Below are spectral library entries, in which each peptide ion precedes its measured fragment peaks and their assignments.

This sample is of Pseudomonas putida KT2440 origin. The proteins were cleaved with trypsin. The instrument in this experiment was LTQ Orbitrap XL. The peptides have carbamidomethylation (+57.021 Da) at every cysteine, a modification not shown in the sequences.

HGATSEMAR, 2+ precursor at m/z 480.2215
67.8572 4
110.0715 100 imm(H)
129.1019 5
138.0655 3
167.0923 3 a2
175.1181 6 y1
195.0876 32 b2
248.1149 5 b3-H2O
266.1242 5 b3
377.1943 2 y3
471.2156 13 parent-H2O^2
593.2729 2 y5
694.3176 11 y6
765.3539 15 y7
822.3747 50 y8
How sure: almost certain, 99%

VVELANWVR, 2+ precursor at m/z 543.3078
86.0967 100 imm(L/I)
120.0811 3
129.1016 7
171.1485 98 a2
175.1181 17 y1
199.1437 44 b2
199.1796 47
214.1179 30
218.1483 12
227.1749 38
327.2016 25
328.1831 7 b3
331.2334 22
473.2780 6
574.3135 11
586.3655 14
645.3433 25 y5
746.3910 34
758.4276 25 y6
859.4782 32
887.4707 78 y7
How sure: almost certain, 99%

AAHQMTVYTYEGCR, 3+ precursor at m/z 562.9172
129.1022 44
136.0757 100 imm(Y)
175.1190 11 y1
237.1227 19 int(YT-CO)
244.1656 5
265.1179 9 int(YT)
346.1835 5
392.1708 42 y3
408.1985 6 b4
459.2684 5
521.2137 47 y4
539.2372 3 b5
622.2781 11 b6-H2O
640.2877 11 b6
684.2755 50 y5
721.3458 30 b7-H2O
739.3548 16 b7
785.3250 42 y6
948.3865 11 y7
How sure: almost certain, 99%

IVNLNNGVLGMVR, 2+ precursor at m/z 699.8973
110.0715 15
129.1019 38
136.0751 37
159.0912 38
175.1183 85 y1
185.1641 100 a2
200.1382 33 int(NL-CO)
201.1234 17
213.1590 55 b2
226.1170 17
228.1337 16 int(NL)
327.2012 85 b3
462.2495 21 y4
575.3318 45 y5
731.4191 18 y7
828.9109 17
845.4589 45 y8
959.5037 100 y9
991.5029 51
1072.5874 29 y10
1186.6353 67 y11
How sure: almost certain, 99%